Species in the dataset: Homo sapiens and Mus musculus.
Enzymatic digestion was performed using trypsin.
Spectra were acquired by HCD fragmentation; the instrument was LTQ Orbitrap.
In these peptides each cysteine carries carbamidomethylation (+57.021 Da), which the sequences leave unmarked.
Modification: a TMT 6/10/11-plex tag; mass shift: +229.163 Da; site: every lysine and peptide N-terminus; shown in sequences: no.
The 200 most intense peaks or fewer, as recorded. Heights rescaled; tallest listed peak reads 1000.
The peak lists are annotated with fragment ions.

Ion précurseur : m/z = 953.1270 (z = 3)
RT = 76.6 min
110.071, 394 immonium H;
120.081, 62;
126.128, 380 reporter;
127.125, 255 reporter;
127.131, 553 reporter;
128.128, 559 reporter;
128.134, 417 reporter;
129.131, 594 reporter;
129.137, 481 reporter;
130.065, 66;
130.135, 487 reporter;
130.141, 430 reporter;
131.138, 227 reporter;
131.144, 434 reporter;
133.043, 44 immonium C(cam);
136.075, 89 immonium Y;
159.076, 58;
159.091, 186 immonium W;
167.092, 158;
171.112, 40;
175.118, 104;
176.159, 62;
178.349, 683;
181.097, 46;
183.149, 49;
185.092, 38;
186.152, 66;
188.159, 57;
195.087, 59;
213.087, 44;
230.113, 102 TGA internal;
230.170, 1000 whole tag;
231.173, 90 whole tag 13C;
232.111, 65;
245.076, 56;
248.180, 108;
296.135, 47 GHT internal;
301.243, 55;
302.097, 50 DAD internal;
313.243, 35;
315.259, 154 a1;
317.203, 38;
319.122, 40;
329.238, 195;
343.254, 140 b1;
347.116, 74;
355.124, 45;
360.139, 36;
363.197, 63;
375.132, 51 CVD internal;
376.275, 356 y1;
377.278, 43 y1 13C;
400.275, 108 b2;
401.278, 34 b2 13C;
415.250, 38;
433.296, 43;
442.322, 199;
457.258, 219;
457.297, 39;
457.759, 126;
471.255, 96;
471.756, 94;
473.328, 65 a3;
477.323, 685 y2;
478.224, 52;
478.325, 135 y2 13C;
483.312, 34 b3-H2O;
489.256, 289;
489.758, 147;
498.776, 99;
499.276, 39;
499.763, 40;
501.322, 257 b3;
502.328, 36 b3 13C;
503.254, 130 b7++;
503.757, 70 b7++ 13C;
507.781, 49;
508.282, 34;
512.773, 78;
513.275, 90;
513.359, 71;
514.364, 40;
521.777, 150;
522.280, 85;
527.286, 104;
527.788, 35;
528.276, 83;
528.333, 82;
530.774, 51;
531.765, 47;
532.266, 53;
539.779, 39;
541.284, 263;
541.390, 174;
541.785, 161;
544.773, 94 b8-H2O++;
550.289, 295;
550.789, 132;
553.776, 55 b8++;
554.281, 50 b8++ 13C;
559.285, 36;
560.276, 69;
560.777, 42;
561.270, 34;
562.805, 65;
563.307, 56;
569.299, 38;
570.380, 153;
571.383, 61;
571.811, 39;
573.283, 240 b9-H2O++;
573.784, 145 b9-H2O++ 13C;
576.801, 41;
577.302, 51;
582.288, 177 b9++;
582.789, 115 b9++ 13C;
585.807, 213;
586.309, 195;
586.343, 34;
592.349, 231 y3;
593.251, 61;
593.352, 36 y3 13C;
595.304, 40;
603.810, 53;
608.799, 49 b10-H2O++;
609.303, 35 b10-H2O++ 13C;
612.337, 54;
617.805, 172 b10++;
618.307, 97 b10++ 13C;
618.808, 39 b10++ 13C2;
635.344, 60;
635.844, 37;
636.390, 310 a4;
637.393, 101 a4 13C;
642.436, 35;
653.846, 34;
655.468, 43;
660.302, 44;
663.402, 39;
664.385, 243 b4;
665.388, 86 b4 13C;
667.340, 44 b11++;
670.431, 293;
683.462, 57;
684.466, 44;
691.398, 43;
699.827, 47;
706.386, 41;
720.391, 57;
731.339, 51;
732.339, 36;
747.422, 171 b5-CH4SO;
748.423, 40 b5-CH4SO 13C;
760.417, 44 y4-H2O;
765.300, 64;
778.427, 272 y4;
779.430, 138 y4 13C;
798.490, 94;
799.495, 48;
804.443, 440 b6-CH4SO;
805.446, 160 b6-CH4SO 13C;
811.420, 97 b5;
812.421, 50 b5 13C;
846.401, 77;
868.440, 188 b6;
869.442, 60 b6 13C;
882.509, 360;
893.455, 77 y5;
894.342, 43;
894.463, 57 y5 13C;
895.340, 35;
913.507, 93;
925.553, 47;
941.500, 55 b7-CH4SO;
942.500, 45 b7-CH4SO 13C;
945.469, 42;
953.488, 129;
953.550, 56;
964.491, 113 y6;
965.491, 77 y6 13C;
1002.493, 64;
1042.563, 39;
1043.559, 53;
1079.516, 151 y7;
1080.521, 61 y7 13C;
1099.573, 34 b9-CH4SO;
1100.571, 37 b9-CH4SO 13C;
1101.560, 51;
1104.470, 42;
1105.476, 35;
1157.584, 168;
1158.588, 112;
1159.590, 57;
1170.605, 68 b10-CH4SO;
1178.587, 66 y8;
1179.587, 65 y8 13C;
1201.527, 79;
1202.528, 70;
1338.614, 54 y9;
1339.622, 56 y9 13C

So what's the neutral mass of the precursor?
Mass (neutral) 2856.359 Da, computed as (m/z − 1.00728) × 3.

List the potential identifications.
LGTYM[+15.9949]GHTGAVWCVDADWDTK
How sure: 99%

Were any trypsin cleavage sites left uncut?
No site was missed.

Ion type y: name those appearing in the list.
y1, y2, y3, y4, y5, y6, y7, y8 and y9.

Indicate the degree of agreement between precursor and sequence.
The m/z should be 953.1278 in theory, so the error is -0.9 ppm.

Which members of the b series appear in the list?
b1, b2, b3, b4, b5, b6, b7, b8, b9, b10 and b11.